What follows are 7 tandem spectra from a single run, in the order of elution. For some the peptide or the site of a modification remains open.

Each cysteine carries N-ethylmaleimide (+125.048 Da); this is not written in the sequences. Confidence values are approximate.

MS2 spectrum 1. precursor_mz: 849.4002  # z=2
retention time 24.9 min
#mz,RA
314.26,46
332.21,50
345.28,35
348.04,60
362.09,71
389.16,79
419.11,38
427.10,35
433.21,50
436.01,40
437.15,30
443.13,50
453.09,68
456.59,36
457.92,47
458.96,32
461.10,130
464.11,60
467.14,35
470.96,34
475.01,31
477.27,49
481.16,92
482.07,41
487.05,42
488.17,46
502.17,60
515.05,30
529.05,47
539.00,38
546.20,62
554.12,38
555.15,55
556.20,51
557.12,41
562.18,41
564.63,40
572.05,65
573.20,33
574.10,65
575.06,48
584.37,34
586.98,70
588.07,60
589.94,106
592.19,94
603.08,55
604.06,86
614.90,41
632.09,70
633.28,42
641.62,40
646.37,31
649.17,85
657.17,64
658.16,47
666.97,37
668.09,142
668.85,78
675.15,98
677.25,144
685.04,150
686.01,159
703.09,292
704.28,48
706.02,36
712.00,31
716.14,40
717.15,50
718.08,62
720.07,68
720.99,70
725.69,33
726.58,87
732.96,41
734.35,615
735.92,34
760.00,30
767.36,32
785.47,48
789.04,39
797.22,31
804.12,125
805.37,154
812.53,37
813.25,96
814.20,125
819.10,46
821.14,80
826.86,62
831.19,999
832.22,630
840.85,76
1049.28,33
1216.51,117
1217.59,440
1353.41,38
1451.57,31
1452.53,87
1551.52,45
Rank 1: NDNHPASEETWAVVK as its M+1 isotope, 99%
Share of listed intensity explained: 21%
Fragment assignments: {"345.28": "y3+", "453.09": "a4+", "464.11": "b4-NH3+", "481.16": "b4+", "482.07": "b4+ isotope", "632.09": "b6-NH3+", "649.17": "b6+", "677.25": "y12++", "703.09": "y6+", "704.28": "y6+ isotope", "726.58": "b13++", "734.35": "y13++", "1216.51": "y11+", "1451.57": "b13+"}

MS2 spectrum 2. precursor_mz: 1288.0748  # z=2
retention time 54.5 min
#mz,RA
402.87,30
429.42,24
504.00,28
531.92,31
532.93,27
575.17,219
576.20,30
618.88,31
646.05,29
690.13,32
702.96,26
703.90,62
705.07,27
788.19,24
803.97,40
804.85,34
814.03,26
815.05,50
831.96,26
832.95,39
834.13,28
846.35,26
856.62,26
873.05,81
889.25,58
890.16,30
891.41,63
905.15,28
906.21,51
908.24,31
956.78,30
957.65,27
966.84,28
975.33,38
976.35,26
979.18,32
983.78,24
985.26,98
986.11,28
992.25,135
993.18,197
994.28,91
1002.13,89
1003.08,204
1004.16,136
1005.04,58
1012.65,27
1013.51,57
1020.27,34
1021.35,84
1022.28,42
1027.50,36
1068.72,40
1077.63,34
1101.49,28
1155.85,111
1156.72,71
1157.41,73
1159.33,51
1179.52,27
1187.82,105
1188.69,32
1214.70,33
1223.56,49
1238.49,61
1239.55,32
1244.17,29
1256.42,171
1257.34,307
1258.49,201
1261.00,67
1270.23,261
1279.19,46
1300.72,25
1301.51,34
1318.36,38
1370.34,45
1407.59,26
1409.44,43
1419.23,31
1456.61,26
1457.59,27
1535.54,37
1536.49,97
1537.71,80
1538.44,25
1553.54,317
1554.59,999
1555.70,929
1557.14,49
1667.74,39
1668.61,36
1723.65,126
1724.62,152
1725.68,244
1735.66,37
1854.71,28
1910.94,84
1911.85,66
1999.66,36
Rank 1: EAGYENGEGLPSITYSTN[Deamidated]DAGYHK as its M+1 isotope, 55%; alternatively EAGYEN[Deamidated]GEGLPSITYSTNDAGYHK as its M+1 isotope, 35%
Fragment assignments for the leading candidate: {"504.00": "y4+", "531.92": "b5-H2O+", "575.17": "y5+", "576.20": "y5+ isotope", "646.05": "b6-H2O+", "690.13": "y6+", "788.19": "y7-NH3+", "906.21": "y8+", "975.33": "y9-H2O+", "992.25": "a10+", "993.18": "y9+", "994.28": "y9+ isotope", "1002.13": "b10-H2O+", "1003.08": "b10-NH3+", "1004.16": "b10-NH3+ isotope", "1020.27": "b10+", "1187.82": "y22++", "1257.34": "y11+", "1258.49": "y11+ isotope", "1370.34": "y12+", "1457.59": "y13+", "1536.49": "y14-H2O+", "1553.54": "a15+", "1554.59": "y14+", "1555.70": "y14+ isotope", "1667.74": "y15+", "1724.62": "y16+", "1910.94": "y18+", "1911.85": "y18+ isotope", "1999.66": "b19+"}

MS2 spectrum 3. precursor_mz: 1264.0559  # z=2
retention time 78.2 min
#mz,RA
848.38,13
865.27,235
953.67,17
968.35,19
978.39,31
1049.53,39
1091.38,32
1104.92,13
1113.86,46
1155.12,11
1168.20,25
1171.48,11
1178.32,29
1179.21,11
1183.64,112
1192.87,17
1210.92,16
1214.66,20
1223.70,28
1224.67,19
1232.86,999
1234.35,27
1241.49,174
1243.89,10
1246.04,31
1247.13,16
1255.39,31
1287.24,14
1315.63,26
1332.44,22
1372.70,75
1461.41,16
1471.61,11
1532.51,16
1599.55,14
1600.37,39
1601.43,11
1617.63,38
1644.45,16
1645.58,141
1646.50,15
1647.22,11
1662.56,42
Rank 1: QGDQYSCM[Oxidation]VGHEALPMNFTQK as its M+2 isotope, 85%; alternatively something unlisted, 15%
Share of listed intensity explained: 16%
Fragment assignments: {"865.27": "y7+", "978.39": "y8+", "1049.53": "y9+", "1315.63": "y11+", "1372.70": "y12+"}

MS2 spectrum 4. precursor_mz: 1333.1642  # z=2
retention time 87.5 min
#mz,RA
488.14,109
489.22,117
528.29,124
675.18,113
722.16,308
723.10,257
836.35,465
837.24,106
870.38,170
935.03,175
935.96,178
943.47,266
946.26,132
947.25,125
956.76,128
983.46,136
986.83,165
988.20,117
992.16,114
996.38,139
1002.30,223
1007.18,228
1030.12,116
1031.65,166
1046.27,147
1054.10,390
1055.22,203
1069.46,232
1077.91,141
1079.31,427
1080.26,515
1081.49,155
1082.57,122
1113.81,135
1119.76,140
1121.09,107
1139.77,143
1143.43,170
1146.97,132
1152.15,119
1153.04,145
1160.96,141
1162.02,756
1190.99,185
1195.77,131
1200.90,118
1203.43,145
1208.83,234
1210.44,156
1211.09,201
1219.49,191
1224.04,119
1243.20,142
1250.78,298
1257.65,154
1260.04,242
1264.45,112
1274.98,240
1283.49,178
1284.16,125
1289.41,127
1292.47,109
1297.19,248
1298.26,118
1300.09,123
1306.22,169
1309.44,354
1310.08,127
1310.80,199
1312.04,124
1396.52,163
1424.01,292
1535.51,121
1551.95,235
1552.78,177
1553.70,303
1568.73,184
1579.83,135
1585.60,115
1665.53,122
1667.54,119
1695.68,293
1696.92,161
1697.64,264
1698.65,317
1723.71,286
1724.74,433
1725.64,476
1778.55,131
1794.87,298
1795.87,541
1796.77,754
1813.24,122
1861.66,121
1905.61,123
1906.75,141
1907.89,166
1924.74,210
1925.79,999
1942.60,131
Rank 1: VQDGQ[Deamidated]VLEAGDELTEGSVNPHDILK as its M+1 isotope, 30%; alternatively VQDGQVLEAGDELTEGSVN[Deamidated]PHDILK as its M+1 isotope, 25%; alternatively VQ[Deamidated]DGQVLEAGDELTEGSVNPHDILK as its M+1 isotope, 20%; alternatively VQDGQVLEAGDELTEGSVNPHDILK as its M+2 isotope, 10%
Fragment assignments for the leading candidate: {"488.14": "y4+", "722.16": "y6+", "836.35": "y7+", "837.24": "y7+ isotope", "870.38": "b8+", "1079.31": "y10+", "1162.02": "y22++", "1292.47": "y12-NH3+", "1309.44": "y12+", "1585.60": "b15+", "1723.71": "y16+", "1794.87": "y17+", "1924.74": "b19-H2O+", "1925.79": "b19-NH3+", "1942.60": "b19+"}

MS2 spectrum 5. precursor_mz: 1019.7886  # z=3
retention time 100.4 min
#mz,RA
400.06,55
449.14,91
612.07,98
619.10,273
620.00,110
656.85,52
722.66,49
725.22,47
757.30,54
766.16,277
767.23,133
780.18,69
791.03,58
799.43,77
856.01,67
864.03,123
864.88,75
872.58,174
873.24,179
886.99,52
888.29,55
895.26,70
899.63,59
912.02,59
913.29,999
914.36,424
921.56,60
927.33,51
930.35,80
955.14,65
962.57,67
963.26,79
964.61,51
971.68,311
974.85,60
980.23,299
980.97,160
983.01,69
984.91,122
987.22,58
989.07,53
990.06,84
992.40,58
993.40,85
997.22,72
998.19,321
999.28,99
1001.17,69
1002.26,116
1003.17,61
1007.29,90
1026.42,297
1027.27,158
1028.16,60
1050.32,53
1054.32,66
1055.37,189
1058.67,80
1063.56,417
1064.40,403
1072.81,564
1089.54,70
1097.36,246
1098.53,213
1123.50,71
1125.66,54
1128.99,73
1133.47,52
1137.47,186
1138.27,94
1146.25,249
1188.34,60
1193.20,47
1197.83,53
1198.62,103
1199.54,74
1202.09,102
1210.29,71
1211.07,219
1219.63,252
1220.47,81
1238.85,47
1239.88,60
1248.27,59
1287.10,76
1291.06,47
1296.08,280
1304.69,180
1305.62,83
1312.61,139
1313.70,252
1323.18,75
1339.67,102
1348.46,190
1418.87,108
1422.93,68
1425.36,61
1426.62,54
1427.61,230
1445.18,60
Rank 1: GIASMHCSAN[Deamidated]TDMNGENTAIFFGLSGTGK, 60%; alternatively GIASMHCSANTDMN[Deamidated]GENTAIFFGLSGTGK, 10%; alternatively GIASMHCSANTDMNGENTAIFFGLSGTGK as its M+1 isotope, 5%; alternatively something unlisted, 25%
Fragment assignments for the leading candidate: {"449.14": "y5+", "619.10": "y7+", "620.00": "y7+ isotope", "766.16": "y8+", "767.23": "y8+ isotope", "780.18": "b14++", "872.58": "y17++", "873.24": "b16++", "913.29": "y9+", "914.36": "y9+ isotope", "930.35": "b17++ or y18++", "980.23": "y19++", "1007.29": "b19-H2O++", "1026.42": "y10+", "1027.27": "y10+ isotope", "1072.81": "b20++", "1097.36": "y11+", "1098.53": "y11+ isotope", "1137.47": "b21-H2O++", "1146.25": "b21++", "1198.62": "y12+", "1199.54": "y12+ isotope", "1219.63": "b22++", "1304.69": "b24++", "1312.61": "y13+", "1348.46": "b25++", "1427.61": "b27++"}

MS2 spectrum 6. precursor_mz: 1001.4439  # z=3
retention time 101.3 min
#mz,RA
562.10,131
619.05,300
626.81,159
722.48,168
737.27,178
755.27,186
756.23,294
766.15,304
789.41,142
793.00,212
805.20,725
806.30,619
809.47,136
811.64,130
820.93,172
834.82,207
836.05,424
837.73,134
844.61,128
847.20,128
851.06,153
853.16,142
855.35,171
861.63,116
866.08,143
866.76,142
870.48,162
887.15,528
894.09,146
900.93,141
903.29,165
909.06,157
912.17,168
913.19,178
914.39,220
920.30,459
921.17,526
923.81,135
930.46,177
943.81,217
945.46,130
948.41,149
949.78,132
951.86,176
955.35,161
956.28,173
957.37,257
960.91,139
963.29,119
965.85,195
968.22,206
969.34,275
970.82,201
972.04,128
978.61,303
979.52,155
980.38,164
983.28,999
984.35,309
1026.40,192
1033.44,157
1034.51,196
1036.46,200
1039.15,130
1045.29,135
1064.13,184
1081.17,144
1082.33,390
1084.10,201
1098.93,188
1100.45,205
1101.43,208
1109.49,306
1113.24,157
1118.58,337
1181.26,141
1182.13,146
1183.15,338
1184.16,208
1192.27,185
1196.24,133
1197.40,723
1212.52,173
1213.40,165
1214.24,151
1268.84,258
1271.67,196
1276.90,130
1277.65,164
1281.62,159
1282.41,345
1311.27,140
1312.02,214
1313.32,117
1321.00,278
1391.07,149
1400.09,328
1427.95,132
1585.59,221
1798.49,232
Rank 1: GIASMHCSAN[Deamidated]TNMEGTSSAIFFGLSGTGK, 45%; alternatively GIASMHCSANTN[Deamidated]MEGTSSAIFFGLSGTGK, 45%
Fragment assignments for the leading candidate: {"562.10": "y6+", "619.05": "y7+", "766.15": "y8+", "866.08": "b16++", "912.17": "b8+", "913.19": "y9+", "921.17": "y26+++", "983.28": "b9+", "984.35": "b9+ isotope", "1026.40": "y10+", "1045.29": "b20++", "1118.58": "b21++", "1181.26": "b11-H2O+", "1192.27": "b22++", "1271.67": "y13+ or y24++", "1277.65": "b24++", "1313.32": "b12+", "1321.00": "b25++", "1400.09": "b27++"}

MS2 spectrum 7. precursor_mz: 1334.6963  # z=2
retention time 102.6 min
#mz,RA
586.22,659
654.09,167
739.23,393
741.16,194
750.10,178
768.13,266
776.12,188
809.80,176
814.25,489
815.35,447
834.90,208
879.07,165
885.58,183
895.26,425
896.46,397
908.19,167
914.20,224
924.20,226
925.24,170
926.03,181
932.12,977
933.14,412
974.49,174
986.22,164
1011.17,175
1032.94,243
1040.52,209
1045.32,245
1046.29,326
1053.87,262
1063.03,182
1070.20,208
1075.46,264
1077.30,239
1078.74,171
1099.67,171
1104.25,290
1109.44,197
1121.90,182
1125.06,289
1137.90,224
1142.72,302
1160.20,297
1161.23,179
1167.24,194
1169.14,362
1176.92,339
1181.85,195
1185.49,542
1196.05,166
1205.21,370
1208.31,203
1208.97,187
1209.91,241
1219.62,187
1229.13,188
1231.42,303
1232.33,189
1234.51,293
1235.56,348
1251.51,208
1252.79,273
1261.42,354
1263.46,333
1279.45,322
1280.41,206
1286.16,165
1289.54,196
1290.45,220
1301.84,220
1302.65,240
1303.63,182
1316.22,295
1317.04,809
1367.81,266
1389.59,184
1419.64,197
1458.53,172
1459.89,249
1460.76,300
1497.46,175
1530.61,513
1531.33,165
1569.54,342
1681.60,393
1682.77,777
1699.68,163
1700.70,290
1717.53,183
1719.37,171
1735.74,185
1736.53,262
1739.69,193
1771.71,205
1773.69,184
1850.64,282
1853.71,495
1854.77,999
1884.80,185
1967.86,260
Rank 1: REEAPAIQNQ[Deamidated]AASTTLGDIDALAALK, 25%; alternatively REEAPAIQ[Deamidated]NQAASTTLGDIDALAALK, 25%; alternatively REEAPAIQN[Deamidated]QAASTTLGDIDALAALK, 20%; alternatively something unlisted, 30%
Fragment assignments for the leading candidate: {"586.22": "y6+", "654.09": "b6+", "739.23": "a7+", "750.10": "b7-NH3+", "814.25": "y8+", "895.26": "b8+", "986.22": "y10+", "1099.67": "y11+", "1205.21": "b24++", "1261.42": "b25++", "1263.46": "b12-NH3+", "1530.61": "y16+", "1569.54": "b15+", "1682.77": "b16+", "1739.69": "b17+", "1773.69": "y18+", "1854.77": "b18+", "1884.80": "y19-NH3+", "1967.86": "b19+"}

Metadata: Digestion was done with trypsin. Mass spectrometer: Orbitrap Fusion Lumos. Fragmentation method: CID. Expect fragment mass errors of up to 0.5 m/z.